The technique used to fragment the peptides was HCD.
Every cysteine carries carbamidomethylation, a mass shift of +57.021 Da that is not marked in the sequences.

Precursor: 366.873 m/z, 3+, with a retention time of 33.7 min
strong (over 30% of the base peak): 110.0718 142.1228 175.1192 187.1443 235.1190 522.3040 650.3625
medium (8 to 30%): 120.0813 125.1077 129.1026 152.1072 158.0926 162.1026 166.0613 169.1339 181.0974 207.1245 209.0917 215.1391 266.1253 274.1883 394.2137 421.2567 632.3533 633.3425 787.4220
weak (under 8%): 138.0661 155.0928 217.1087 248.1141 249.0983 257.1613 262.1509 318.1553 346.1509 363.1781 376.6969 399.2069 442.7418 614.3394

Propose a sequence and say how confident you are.
LTPHQTFVR, probability 99%

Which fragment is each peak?
Imm-H 110.0718, Imm-F 120.0813, y1-NH3+ 158.0926, y1+ 175.1192, a2+ 187.1443, internal PH-CO 207.1245, b2+ 215.1391, internal PH 235.1190, y2-NH3+ 257.1613, internal HQ 266.1253, y2+ 274.1883, internal PHQ 363.1781, y6++ 394.2137, y3+ 421.2567, y7++ 442.7418, y4+ 522.3040, y5-H2O+ 632.3533, y5-NH3+ 633.3425, y5+ 650.3625, y6+ 787.4220